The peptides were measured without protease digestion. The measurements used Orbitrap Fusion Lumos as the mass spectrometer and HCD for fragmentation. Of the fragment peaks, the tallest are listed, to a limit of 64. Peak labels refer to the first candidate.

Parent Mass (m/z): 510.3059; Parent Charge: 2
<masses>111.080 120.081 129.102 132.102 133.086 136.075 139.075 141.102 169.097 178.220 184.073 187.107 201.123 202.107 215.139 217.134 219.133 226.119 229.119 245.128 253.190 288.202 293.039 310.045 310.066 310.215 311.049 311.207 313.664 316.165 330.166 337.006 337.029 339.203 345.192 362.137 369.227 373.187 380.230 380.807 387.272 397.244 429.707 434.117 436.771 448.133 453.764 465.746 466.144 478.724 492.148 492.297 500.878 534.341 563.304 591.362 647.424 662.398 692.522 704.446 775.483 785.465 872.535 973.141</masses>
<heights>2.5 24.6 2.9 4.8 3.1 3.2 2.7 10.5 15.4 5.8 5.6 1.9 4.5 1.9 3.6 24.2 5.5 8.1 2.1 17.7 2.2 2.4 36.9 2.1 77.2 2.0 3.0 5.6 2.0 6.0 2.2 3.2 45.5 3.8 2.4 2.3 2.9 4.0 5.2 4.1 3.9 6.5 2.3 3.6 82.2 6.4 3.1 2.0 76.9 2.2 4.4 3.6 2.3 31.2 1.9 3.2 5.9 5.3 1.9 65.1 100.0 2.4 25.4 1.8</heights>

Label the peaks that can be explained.
  132.102 y1
  288.202 y2
  387.272 y3
  534.341 y4
  647.424 y5
  704.446 y6
  775.483 y7
  872.535 y8
  436.771 y8^2
  245.128 b2
  316.165 b3
  373.187 b4
  217.134 a2
  345.192 a4
  141.102 internal PA-28
  169.097 internal PA
  226.119 internal PAG
  339.203 internal PAGI
  120.081 imm(F)

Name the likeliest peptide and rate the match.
{"FPAGIFVRL": "99%"}

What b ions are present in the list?
b2, b3 and b4.